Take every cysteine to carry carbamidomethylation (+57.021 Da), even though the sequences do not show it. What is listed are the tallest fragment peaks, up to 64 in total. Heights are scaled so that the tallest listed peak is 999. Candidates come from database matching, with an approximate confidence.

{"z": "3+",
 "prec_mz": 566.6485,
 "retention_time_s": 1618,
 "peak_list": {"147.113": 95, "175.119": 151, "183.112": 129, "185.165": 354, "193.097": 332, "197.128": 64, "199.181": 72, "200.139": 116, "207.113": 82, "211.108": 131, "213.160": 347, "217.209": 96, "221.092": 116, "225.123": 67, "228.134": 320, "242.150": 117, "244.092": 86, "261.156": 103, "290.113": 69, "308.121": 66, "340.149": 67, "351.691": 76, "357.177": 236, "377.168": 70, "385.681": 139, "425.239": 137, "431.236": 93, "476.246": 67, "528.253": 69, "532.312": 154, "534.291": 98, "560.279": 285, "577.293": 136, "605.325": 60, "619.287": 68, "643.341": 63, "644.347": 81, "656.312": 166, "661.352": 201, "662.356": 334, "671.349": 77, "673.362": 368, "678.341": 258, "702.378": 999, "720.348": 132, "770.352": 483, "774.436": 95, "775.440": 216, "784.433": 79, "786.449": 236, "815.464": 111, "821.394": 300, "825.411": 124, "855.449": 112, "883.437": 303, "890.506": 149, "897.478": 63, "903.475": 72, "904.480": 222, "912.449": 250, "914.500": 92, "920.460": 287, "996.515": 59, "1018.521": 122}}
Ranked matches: {"RKQEELQLLEQQR": "high"}
Molecular formula: C71H124N24O24; Monoisotopic mass: 1696.9220 Da; Bond coverage: 8 of 12; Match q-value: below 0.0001; Taxon: Bos taurus; Measured neutral mass: 1696.924 Da; Residues whose order the peaks leave open: R1-Q3
Annotated peaks:
175.119	y1
431.236	y3
560.279	y4
673.362	y5
786.449	y6
914.500	y7
643.341	y10^2
671.349	b5
784.433	b6
897.478	y7-NH3
Looks chimeric with: DGRGAAQNIIPASTGAAK (3+), giving y1 147.113, b6 528.253, y6 534.291, y7 605.325, b7 656.312, y8 702.378, b8 770.352, y9 815.464, b9 883.437

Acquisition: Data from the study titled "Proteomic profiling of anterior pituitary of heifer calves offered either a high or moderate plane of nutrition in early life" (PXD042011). Sample origin: Bos taurus. The sample: material: anterior pituitary; time: 21 weeks of age. Protein cleavage by trypsin. MS2 spectra: HCD, acquired on Q Exactive HF.